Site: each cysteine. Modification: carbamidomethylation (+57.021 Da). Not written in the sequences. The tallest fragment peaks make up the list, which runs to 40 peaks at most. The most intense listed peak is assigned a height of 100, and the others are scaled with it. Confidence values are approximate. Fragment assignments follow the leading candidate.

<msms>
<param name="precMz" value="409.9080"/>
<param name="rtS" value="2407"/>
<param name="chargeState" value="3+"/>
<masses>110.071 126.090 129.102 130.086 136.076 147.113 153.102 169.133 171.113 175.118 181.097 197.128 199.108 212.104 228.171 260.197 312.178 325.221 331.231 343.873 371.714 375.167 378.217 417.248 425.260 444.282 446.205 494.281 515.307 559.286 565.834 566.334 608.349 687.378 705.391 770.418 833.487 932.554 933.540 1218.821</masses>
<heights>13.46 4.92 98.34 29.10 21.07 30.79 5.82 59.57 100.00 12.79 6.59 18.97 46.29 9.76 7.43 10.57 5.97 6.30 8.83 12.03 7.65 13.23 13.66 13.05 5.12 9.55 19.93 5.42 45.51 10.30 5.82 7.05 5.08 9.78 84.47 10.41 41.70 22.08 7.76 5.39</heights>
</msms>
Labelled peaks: 147.113 y1, 260.197 y2, 331.231 y3, 705.391 y6, 833.487 y7, 417.248 y7^2, 932.554 y8, 515.307 y9^2, 343.873 y9^3, 565.834 y10^2, 199.108 b2, 129.102 y1-H2O, 130.086 y1-NH3, 181.097 b2-H2O, 171.113 a2, 169.133 internal PV-CO, 197.128 internal PV, 212.104 internal PN, 228.171 internal VK, 325.221 internal PVK, 375.167 internal PNY, 446.205 internal PNYA, 559.286 internal PNYAL, 136.076 imm. Y, 566.334 y10^2+i
Suggested sequence: PTPVKPNYALK
Confidence: 0.99
PTMs: none
Elemental formula: C58H94N14O15
Calculated monoisotopic mass: 1226.7023 Da
Precursor mass error: -0.1 ppm
Intensity explained: 86%
Cleavages seen: 8 of 10
Observed mass: 1226.702 Da

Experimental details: The material is from Homo sapiens. The proteins underwent trypsin digestion. Ion dissociation was performed by HCD.